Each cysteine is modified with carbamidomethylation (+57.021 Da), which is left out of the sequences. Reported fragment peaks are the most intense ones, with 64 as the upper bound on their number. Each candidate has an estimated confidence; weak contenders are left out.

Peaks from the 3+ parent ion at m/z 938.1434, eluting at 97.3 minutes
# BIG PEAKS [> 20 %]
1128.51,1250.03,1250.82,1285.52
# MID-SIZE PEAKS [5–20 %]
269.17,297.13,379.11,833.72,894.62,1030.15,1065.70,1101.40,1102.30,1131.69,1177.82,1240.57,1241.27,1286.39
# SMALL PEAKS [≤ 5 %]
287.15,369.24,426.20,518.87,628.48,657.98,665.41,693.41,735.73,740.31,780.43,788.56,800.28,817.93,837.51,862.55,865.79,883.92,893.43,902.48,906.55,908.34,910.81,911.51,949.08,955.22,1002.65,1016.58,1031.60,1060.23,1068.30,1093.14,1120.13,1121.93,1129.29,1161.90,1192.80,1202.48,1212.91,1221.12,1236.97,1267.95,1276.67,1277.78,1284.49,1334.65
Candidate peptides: not identified
Precursor neutral mass: 2811.408 Da

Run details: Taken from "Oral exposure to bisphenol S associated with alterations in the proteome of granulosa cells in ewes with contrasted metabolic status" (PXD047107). Organism: Ovis aries. The study examines how chronic oral bisphenol S exposure (0 or 50 µg/kg/day) affects the granulosa cell proteome of ewes on restricted or well-fed diets, in a 2x2 design with 4 pooled biological replicates per group. Experimental condition: strain: Ile-de-France; material: granulosa cells from preovulatory follicles; fraction: gel band 4. The proteins had been digested by trypsin. Mass spectrometer: LTQ Orbitrap Velos. Low-resolution MS/MS; allow 0.5 m/z on fragment masses.